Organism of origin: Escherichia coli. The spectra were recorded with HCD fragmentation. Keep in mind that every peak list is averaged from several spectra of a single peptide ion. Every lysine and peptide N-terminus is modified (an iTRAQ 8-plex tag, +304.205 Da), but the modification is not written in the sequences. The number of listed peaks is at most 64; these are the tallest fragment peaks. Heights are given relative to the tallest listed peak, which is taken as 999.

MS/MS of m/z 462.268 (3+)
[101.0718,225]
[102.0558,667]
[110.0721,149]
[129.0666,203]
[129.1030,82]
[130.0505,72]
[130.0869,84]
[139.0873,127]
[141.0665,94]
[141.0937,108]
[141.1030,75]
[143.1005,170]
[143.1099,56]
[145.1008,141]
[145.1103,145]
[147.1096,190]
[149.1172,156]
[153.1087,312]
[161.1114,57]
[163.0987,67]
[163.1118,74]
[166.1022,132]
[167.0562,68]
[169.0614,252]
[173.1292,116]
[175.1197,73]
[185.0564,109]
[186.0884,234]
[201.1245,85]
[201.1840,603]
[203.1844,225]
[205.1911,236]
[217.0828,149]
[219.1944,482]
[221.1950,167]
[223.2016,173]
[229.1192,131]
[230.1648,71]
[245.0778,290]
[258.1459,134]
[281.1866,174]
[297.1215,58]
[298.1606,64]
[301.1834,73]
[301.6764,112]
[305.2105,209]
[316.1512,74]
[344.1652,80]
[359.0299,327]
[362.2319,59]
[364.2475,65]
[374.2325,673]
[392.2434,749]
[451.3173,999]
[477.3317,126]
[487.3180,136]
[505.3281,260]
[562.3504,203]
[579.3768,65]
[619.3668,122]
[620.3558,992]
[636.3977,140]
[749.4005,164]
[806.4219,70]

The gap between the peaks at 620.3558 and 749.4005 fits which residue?
Taking the difference yields 129.0447, in agreement with glutamate (E), residue mass 129.0426.

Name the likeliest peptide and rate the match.
SLDEGQK
P(correct): 99%
Other possibilities: none in contention

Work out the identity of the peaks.
  451.3173 y1
  579.3768 y2
  636.3977 y3
  392.2434 b1
  505.3281 b2
  620.3558 b3
  749.4005 b4
  806.4219 b5
  562.3504 y2-NH3
  619.3668 y3-NH3
  487.3180 b2-H2O
  364.2475 a1
  477.3317 a2
  101.0718 imm(Q)
  102.0558 imm(E)
  305.2105 whole tag

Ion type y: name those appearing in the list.
y1, y2 and y3.

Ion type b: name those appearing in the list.
b1, b2, b3, b4 and b5.